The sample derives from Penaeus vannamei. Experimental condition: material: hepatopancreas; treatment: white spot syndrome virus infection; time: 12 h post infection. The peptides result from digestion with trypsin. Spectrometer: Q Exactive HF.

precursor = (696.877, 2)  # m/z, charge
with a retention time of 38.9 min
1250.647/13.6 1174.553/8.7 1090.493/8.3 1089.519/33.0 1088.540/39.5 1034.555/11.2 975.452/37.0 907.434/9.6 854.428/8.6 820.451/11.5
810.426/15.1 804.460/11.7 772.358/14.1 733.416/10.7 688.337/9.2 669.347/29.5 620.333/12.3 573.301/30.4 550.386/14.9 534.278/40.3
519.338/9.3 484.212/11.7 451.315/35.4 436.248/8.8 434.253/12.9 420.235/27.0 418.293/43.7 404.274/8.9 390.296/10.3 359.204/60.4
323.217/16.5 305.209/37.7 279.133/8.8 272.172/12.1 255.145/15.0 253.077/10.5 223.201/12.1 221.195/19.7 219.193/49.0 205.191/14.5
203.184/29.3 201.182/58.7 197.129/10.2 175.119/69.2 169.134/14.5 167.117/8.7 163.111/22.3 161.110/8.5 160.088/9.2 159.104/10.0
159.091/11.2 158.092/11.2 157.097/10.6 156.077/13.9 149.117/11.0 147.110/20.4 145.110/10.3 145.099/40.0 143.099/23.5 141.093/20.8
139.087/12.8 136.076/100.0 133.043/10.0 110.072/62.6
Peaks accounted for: 175.119 is y1 | 359.204 is y3 | 418.293 is b1 | 975.452 is y8 | 573.301 is y5 | 255.145 is y2-NH3 | 272.172 is y2 | 820.451 is b4 | 159.091 is imm(W) | 158.092 is y1-NH3 | 1034.555 is b6 | 390.296 is a1 | 519.338 is b2 | 688.337 is y6
Peptide: [+304.2054]-ITWDVDSPR
Probability: 0.99
Mods: an iTRAQ 8-plex tag on the N-terminus; Elemental formula: C55[13C]7H97N16[15N]O19; Bonds covered: 7 of 8; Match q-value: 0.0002; Source protein: Beta-1,3-glucan-binding protein (C7M84_006714, A0A3R7PKG4); Position in protein: 2269-2277; Taxon: Penaeus vannamei; Neutral mass: 1391.739 Da; Residues the ladder does not order: V5-D6